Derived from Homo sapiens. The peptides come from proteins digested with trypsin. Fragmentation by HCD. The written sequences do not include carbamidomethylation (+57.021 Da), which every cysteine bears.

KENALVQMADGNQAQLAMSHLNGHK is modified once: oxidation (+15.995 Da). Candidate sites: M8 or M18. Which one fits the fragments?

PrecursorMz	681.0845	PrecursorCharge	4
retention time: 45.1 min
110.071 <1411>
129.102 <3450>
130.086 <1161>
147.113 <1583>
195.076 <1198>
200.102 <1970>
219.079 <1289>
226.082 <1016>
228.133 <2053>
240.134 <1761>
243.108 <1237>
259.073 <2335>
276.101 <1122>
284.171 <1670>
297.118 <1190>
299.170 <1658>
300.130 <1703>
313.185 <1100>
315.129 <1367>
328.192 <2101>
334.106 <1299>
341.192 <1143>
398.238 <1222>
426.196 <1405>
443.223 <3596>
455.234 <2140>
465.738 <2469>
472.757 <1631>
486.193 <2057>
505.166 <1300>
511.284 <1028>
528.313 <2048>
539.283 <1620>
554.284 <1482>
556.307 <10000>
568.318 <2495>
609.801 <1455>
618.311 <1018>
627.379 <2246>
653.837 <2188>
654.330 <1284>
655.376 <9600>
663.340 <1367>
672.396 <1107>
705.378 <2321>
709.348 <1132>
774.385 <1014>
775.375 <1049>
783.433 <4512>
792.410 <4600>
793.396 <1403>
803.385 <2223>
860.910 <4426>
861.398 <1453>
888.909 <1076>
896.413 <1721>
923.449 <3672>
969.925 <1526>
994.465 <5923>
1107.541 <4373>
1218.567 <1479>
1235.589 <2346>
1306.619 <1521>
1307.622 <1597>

Fits M8, not M18: b8^2 at 465.738, y16^2 at 860.910 and y8 at 923.449. M8 carries the modification: KENALVQM(+15.99)ADGNQAQLAMSHLNGHK.

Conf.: 99%
Matched peaks: 556.307 (b5), 655.376 (b6), 792.410 (y7), 783.433 (b7), 860.910 (y16^2), 923.449 (y8), 443.223 (b4), 129.102 (y1-18), 568.318 (y5), 465.738 (b8^2), 705.378 (y6), 627.379 (a6), 653.837 (y12^2), 455.234 (y4), 328.192 (b6^2), 228.133 (VQ internal), 528.313 (a5), 200.102 (QA internal), 240.134 (b2-18), 300.130 (GNQ internal), 284.171 (y2), 299.170 (NAL internal), 539.283 (b5-17), 147.113 (y1), 554.284 (y10^2), 609.801 (y11-17^2), 110.071 (Imm-H), 426.196 (b4-17), 315.129 (ENA internal), 334.106 (M(+15.99)AD internal), 219.079 (M(+15.99)A internal), 243.108 (NQ internal), 398.238 (NALV internal), 297.118 (ENA-18 internal), 130.086 (y1-17), 341.192 (y3), 709.348 (y13-17^2), 276.101 (QM(+15.99) internal), 313.185 (AQL internal), 775.375 (y7-17), 618.311 (y11^2)